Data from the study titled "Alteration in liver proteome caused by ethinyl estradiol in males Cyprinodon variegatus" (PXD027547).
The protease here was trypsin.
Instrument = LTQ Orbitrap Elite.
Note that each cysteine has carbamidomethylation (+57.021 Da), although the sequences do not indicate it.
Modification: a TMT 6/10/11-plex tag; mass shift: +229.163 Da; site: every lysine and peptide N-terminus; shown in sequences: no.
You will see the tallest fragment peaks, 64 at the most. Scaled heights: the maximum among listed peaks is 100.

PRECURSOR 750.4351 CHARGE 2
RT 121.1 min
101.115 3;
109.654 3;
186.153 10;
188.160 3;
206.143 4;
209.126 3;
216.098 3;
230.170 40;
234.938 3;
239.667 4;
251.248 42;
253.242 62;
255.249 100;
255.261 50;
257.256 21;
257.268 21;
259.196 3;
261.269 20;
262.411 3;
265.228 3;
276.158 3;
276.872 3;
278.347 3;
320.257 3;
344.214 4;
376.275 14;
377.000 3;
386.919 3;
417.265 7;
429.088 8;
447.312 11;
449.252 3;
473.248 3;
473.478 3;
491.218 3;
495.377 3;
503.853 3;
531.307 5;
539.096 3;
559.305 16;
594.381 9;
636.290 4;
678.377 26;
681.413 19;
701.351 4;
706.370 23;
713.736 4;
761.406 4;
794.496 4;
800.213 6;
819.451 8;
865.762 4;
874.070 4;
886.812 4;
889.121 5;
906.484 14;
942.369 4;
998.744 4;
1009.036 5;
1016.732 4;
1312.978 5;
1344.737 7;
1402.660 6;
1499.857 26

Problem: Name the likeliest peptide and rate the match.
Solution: GGTNFISFAK
ID confidence: almost certain

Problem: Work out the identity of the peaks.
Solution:
tag ion 230.170
a1+ 259.196
b2+ 344.214
y1+ 376.275
a3+ 417.265
y2+ 447.312
a4+ 531.307
b4+ 559.305
y3+ 594.381
a5+ 678.377
y4+ 681.413
b5+ 706.370
y5+ 794.496
b6+ 819.451
b7+ 906.484
prec+ 1499.857

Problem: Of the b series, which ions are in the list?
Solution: b2, b4, b5, b6 and b7.